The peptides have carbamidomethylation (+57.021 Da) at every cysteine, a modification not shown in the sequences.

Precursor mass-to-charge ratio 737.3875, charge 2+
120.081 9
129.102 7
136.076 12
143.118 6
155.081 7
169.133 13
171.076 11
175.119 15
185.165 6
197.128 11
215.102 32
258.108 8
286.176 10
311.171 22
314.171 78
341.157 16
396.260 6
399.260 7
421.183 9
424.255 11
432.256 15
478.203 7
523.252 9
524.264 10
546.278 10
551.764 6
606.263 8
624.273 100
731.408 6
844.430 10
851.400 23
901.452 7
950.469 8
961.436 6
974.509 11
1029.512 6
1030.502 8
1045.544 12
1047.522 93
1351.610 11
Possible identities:
* VDVIPVNLPGEHGQ (confidence 0.99)
PTMs: none; Molecular formula: C65H104N18O21; Theoretical neutral mass: 1472.7623 Da; Mass error: -1.3 ppm; Matched intensity: 71%; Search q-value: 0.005; From protein: Fibronectin (FN1, P02751); Position in protein: 939-952; Precursor neutral mass: 1472.760 Da; Peptide ends: one end was not made by the enzyme
Ions assigned:
120.081 9 unassigned
129.102 7 unassigned
136.076 12 unassigned
143.118 6 unassigned
155.081 7 int PG
169.133 13 int PV-CO
171.076 11 unassigned
175.119 15 unassigned
185.165 6 unassigned
197.128 11 int PV
215.102 32 b2
258.108 8 unassigned
286.176 10 a3
311.171 22 int PVN
314.171 78 b3
341.157 16 y3
396.260 6 unassigned
399.260 7 unassigned
421.183 9 int PGEH
424.255 11 int IPVN
432.256 15 unassigned
478.203 7 int PGEHG
523.252 9 unassigned
524.264 10 y10++
546.278 10 unassigned
551.764 6 unassigned
606.263 8 y6-H2O
624.273 100 y6
731.408 6 unassigned
844.430 10 unassigned
851.400 23 y8
901.452 7 unassigned
950.469 8 y9
961.436 6 unassigned
974.509 11 unassigned
1029.512 6 y10-H2O
1030.502 8 y10-NH3
1045.544 12 unassigned
1047.522 93 y10
1351.610 11 unassigned

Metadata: The sample originates from Homo sapiens. Experimental condition: material: annulus fibrosus; treatment: ex vivo explant culture with heavy arginine and lysine in hypoxia (1% oxygen); time: 7 days; medium: arginine- and lysine-free alpha-MEM with 10% dialysed FBS, Arg6 and Lys4. The protease used was trypsin. Instrument and fragmentation method: Orbitrap Fusion Lumos, HCD.